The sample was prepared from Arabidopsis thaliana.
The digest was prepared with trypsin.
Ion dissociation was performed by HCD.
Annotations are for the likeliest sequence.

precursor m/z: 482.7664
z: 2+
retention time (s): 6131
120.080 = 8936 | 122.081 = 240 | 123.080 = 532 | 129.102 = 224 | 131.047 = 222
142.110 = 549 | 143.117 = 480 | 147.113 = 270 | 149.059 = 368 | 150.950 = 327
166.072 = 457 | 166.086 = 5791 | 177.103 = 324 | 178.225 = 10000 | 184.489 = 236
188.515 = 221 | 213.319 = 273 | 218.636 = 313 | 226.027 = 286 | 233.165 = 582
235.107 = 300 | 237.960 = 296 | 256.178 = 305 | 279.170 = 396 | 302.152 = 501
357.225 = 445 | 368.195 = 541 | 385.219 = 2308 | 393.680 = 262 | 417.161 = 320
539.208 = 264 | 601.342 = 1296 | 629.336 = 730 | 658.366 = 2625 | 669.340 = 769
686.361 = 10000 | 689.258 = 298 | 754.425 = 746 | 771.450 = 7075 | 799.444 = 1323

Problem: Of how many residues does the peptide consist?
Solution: It has 8 residues.

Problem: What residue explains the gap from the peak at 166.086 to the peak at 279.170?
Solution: Taking the difference yields 113.084, in agreement with leucine or isoleucine (L/I), residue mass 113.084.

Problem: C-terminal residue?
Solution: Phenylalanine, F.

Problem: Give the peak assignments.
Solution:
  166.086 y1+
  279.170 y2+
  256.178 b2+
  385.219 b3+
  629.336 b5+
  686.361 b6+
  799.444 b7+
  368.195 b3-NH3+
  669.340 b6-NH3+
  357.225 a3+
  601.342 a5+
  658.366 a6+
  771.450 a7+
  120.080 imm F

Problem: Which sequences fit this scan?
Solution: RVEPFGLF
How sure: high